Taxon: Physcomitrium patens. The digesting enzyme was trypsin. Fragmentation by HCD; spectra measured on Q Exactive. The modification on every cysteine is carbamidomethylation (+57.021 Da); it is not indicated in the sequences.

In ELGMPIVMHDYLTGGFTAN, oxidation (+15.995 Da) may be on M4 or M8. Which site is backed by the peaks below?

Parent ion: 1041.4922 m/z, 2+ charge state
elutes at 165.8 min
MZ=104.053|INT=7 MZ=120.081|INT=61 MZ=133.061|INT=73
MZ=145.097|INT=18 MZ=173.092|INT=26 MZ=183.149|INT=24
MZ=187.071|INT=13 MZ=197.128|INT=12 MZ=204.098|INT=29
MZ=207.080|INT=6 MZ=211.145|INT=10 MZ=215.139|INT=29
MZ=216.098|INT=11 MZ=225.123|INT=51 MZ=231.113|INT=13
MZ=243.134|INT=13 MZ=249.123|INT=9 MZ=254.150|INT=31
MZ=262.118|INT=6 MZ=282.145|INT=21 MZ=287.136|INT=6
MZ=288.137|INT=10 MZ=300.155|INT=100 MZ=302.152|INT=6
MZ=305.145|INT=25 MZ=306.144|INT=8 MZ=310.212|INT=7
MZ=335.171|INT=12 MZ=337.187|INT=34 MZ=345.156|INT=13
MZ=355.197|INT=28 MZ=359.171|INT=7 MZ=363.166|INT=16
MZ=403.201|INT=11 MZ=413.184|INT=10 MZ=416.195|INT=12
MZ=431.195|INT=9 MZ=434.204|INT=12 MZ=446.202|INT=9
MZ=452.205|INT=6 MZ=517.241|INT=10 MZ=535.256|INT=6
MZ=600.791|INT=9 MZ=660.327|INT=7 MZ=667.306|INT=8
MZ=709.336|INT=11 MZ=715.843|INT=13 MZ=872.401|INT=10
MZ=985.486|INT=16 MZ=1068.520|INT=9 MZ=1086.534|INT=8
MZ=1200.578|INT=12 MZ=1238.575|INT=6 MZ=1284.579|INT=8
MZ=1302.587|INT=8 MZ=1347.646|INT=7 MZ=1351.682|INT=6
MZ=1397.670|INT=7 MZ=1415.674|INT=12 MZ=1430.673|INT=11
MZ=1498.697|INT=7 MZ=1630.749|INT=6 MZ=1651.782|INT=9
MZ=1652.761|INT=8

Ion evidence (b4 at 431.195 and y15 at 1651.782) fits M8, not M4. The site is M8: ELGMPIVM(ox)HDYLTGGFTAN.

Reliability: 0.99
Fragment assignments: 104.053 M immonium, 120.081 F immonium, 133.061 y1, 145.097 internal TA-CO, 173.092 internal TA, 183.149 internal PI-CO, 187.071 y2-NH3, 204.098 y2, 211.145 internal PI, 215.139 a2, 216.098 internal TGG, 225.123 b2-H2O, 231.113 internal FT-H2O, 243.134 b2, 249.123 internal FT, 262.118 internal GGF, 282.145 b3-H2O, 287.136 y3-H2O, 300.155 b3, 302.152 internal LGM, 305.145 y3, 306.144 internal GFT, 310.212 internal PIV, 363.166 internal TGGF, 403.201 a4, 413.184 b4-H2O, 431.195 b4, 434.204 y4-H2O, 667.306 y7, 709.336 internal PIVM(ox)HD, 1284.579 b11-H2O, 1302.587 b11, 1397.670 b12-H2O, 1415.674 b12, 1498.697 b13-H2O, 1630.749 b15, 1651.782 y15